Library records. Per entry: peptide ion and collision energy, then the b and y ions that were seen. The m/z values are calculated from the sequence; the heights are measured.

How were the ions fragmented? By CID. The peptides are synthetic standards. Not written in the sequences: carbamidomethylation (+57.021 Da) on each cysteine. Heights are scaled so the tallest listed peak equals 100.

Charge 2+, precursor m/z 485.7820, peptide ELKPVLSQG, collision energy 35
204.098(19%) [y2]
243.134(10%) [b2]
284.179(2%) [b5 2+]
291.130(73%) [y3]
364.719(15%) [y7 2+]
371.229(33%) [b3]
384.237(6%) [b7 2+]
404.214(71%) [y4]
421.261(5%) [y8 2+]
448.266(43%) [b8 2+]
468.282(100%) [b4]
503.282(2%) [y5]
567.350(9%) [b5]
600.335(64%) [y6]
680.434(19%) [b6]
728.430(27%) [y7]
767.466(15%) [b7]
841.514(2%) [y8]
895.525(1%) [b8]

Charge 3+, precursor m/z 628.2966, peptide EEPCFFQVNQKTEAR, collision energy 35
246.156(4%) [y2]
259.092(6%) [b2]
302.674(2%) [y5 2+]
356.145(1%) [b3]
366.704(1%) [y6 2+]
375.199(2%) [y3]
423.725(14%) [y7 2+]
473.259(15%) [y8 2+]
476.246(2%) [y4]
516.176(1%) [b4]
537.289(56%) [y9 2+]
604.341(2%) [y5]
610.823(56%) [y10 2+]
663.244(1%) [b5]
684.357(16%) [y11 2+]
704.322(1%) [b11 2+]
732.400(1%) [y6]
754.846(1%) [b12 2+]
764.372(9%) [y12 2+]
810.313(2%) [b6]
812.899(100%) [y13 2+]
819.367(1%) [b13 2+]
846.443(2%) [y7]
854.885(1%) [b14 2+]
877.420(1%) [y14 2+]
938.371(1%) [b7]
945.511(1%) [y8]
1037.440(1%) [b8]
1151.483(1%) [b9]

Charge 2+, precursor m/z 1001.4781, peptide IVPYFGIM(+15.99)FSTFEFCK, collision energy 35
307.143(1%) [y2]
310.213(1%) [b3]
454.212(1%) [y3]
473.276(1%) [b4]
533.239(1%) [y8 2+]
583.254(2%) [y4]
620.344(1%) [b5]
663.299(1%) [y10 2+]
677.366(1%) [b6]
730.323(1%) [y5]
765.344(2%) [y12 2+]
790.450(1%) [b7]
831.371(2%) [y6]
895.402(100%) [y14 2+]
918.403(2%) [y7]
937.485(3%) [b8]
944.936(2%) [y15 2+]
1065.471(2%) [y8]
1084.554(1%) [b9]
1171.586(1%) [b10]
1212.506(3%) [y9]
1272.633(1%) [b11]
1325.590(1%) [y10]
1382.612(5%) [y11]
1419.702(2%) [b12]
1529.680(6%) [y12]
1548.744(1%) [b13]
1692.744(1%) [y13]
1695.813(1%) [b14]
1789.796(2%) [y14]
1855.843(1%) [b15]

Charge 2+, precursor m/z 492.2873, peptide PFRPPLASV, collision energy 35
205.118(20%) [y2]
245.128(3%) [b2]
249.645(1%) [b4 2+]
276.155(3%) [y3]
298.171(1%) [b5 2+]
354.713(8%) [b6 2+]
370.227(1%) [y7 2+]
390.232(31%) [b7 2+]
401.230(25%) [b3]
433.748(100%) [b8 2+]
443.761(1%) [y8 2+]
486.292(1%) [y5]
498.282(1%) [b4]
583.345(23%) [y6]
595.335(1%) [b5]
708.419(22%) [b6]
739.446(13%) [y7]
779.456(50%) [b7]
866.488(13%) [b8]
886.515(4%) [y8]

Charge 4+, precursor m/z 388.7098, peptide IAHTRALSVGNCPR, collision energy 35
136.589(3%) [y2 2+]
161.597(1%) [b3 2+]
175.119(9%) [y1]
185.128(17%) [b2]
212.121(1%) [b4 2+]
216.605(17%) [y3 2+]
255.157(1%) [b7 3+]
272.172(82%) [y2]
273.626(27%) [y4 2+]
284.168(7%) [b8 3+]
290.172(1%) [b5 2+]
302.137(16%) [y5 2+]
317.191(5%) [b9 3+]
322.187(3%) [b3]
336.198(12%) [b10 3+]
374.212(100%) [b11 3+]
377.201(13%) [y10 3+]
382.232(19%) [b7 2+]
395.187(1%) [y7 2+]
425.748(24%) [b8 2+]
427.556(95%) [b12 3+]
432.202(32%) [y3]
451.729(6%) [y8 2+]
456.570(15%) [y12 3+]
459.907(6%) [b13 3+]
475.283(50%) [b9 2+]
480.249(100%) [y13 3+]
503.793(58%) [b10 2+]
546.245(14%) [y4]
560.815(41%) [b11 2+]
565.298(1%) [y10 2+]
579.336(1%) [b5]
603.267(3%) [y5]
615.822(1%) [y11 2+]
640.830(6%) [b12 2+]
650.373(1%) [b6]
684.352(1%) [y12 2+]
689.356(1%) [b13 2+]
702.335(1%) [y6]
763.457(1%) [b7]
789.367(1%) [y7]
850.489(1%) [b8]
902.451(1%) [y8]
949.558(1%) [b9]
1006.579(1%) [b10]

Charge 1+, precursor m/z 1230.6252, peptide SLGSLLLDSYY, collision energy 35
345.145(1%) [y2]
345.177(1%) [b4]
432.177(2%) [y3]
458.261(6%) [b5]
547.203(3%) [y4]
571.345(27%) [b6]
660.288(11%) [y5]
684.429(31%) [b7]
773.372(19%) [y6]
799.456(41%) [b8]
886.456(52%) [y7]
886.488(52%) [b9]
973.488(1%) [y8]
1030.509(16%) [y9]
1049.551(100%) [b10]

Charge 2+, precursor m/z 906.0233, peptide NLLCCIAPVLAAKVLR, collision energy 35
288.203(1%) [y2]
341.218(7%) [b3]
387.271(4%) [y3]
435.300(2%) [y8 2+]
501.249(4%) [b4]
515.366(4%) [y4]
519.345(1%) [y10 2+]
575.887(1%) [y11 2+]
586.404(25%) [y5]
655.902(3%) [y12 2+]
657.441(9%) [y6]
661.280(4%) [b5]
735.918(27%) [y13 2+]
762.425(2%) [b14 2+]
770.525(26%) [y7]
774.364(9%) [b6]
792.460(35%) [y14 2+]
845.401(10%) [b7]
849.002(10%) [y15 2+]
869.593(3%) [y8]
942.454(1%) [b8]
966.646(100%) [y9]
1037.683(82%) [y10]
1041.522(4%) [b9]
1150.767(28%) [y11]
1154.606(2%) [b10]
1225.643(55%) [b11]
1296.680(2%) [b12]
1310.798(30%) [y12]
1424.775(1%) [b13]
1470.828(24%) [y13]
1523.844(3%) [b14]
1583.912(3%) [y14]
1636.928(4%) [b15]

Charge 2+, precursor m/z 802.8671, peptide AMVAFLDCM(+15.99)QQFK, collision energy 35
294.181(12%) [y2]
302.153(8%) [b3]
373.190(9%) [b4]
422.240(10%) [y3]
429.186(1%) [y6 2+]
520.259(20%) [b5]
543.241(3%) [y8 2+]
550.298(9%) [y4]
616.776(9%) [y9 2+]
633.343(39%) [b6]
652.294(19%) [y10 2+]
697.334(9%) [y5]
701.828(30%) [y11 2+]
748.370(19%) [b7]
767.349(1%) [y12 2+]
857.364(27%) [y6]
908.400(9%) [b8]
972.391(100%) [y7]
1055.436(11%) [b9]
1085.475(57%) [y8]
1183.495(16%) [b10]
1232.544(39%) [y9]
1303.581(17%) [y10]
1311.553(31%) [b11]
1402.649(2%) [y11]
1458.621(24%) [b12]

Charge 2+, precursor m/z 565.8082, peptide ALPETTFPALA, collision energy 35
185.128(5%) [b2]
203.139(7%) [y2]
274.176(2%) [y3]
282.181(7%) [b3]
371.229(94%) [y4]
411.224(6%) [b4]
512.271(34%) [b5]
518.297(100%) [y5]
613.319(65%) [b6]
619.345(19%) [y6]
720.393(9%) [y7]
760.388(77%) [b7]
849.435(1%) [y8]
857.440(11%) [b8]
928.477(38%) [b9]
946.488(8%) [y9]
1041.562(7%) [b10]

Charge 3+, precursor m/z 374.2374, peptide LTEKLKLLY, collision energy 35
182.081(26%) [y1]
215.139(13%) [b2]
236.642(1%) [b4 2+]
293.184(1%) [b5 2+]
295.165(2%) [y2]
325.218(6%) [y5 2+]
344.182(3%) [b3]
357.231(1%) [b6 2+]
389.265(3%) [y6 2+]
408.249(1%) [y3]
413.773(7%) [b7 2+]
453.787(41%) [y7 2+]
470.315(49%) [b8 2+]
472.277(2%) [b4]
504.310(100%) [y8 2+]
536.344(4%) [y4]
585.361(1%) [b5]
649.428(3%) [y5]
713.456(1%) [b6]
777.523(1%) [y6]
826.540(4%) [b7]

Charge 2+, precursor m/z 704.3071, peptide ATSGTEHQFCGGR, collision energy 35
232.140(1%) [y2]
289.162(13%) [y3]
317.146(1%) [b4]
418.193(3%) [b5]
431.193(15%) [y7 2+]
449.193(26%) [y4]
495.714(4%) [y8 2+]
546.238(7%) [y9 2+]
547.236(5%) [b6]
574.749(48%) [y10 2+]
588.741(2%) [b11 2+]
596.261(61%) [y5]
618.265(96%) [y11 2+]
668.789(29%) [y12 2+]
684.295(28%) [b7]
724.320(60%) [y6]
812.353(26%) [b8]
861.378(100%) [y7]
959.422(17%) [b9]
990.421(27%) [y8]
1091.469(13%) [y9]
1119.452(11%) [b10]
1148.490(10%) [y10]
1176.474(2%) [b11]
1233.495(4%) [b12]
1235.522(9%) [y11]
1336.570(1%) [y12]

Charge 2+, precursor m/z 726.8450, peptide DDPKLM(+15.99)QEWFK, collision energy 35
231.061(1%) [b2]
294.181(1%) [y2]
328.114(1%) [b3]
358.668(1%) [b6 2+]
369.184(1%) [y5 2+]
456.209(1%) [b4]
480.261(2%) [y3]
487.218(1%) [b8 2+]
499.244(1%) [y7 2+]
569.293(1%) [b5]
580.258(10%) [b9 2+]
609.303(1%) [y4]
611.818(100%) [y9 2+]
653.792(1%) [b10 2+]
669.332(4%) [y10 2+]
716.328(1%) [b6]
737.362(1%) [y5]
844.387(1%) [b7]
884.397(2%) [y6]
973.430(1%) [b8]
997.481(3%) [y7]
1125.576(1%) [y8]
1159.509(1%) [b9]
1222.629(1%) [y9]
1306.577(1%) [b10]

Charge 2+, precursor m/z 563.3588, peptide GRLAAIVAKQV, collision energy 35
214.130(4%) [b2]
235.148(1%) [b5 2+]
246.145(18%) [y2]
327.214(7%) [b3]
329.218(5%) [y6 2+]
341.224(15%) [b7 2+]
374.240(7%) [y3]
376.742(3%) [b8 2+]
398.251(28%) [b4]
400.255(2%) [y8 2+]
445.277(12%) [y4]
456.797(13%) [y9 2+]
469.288(18%) [b5]
504.819(100%) [b10 2+]
582.372(11%) [b6]
657.429(1%) [y6]
681.441(23%) [b7]
728.466(3%) [y7]
752.478(28%) [b8]
880.573(75%) [b9]
912.588(66%) [y9]
1008.631(6%) [b10]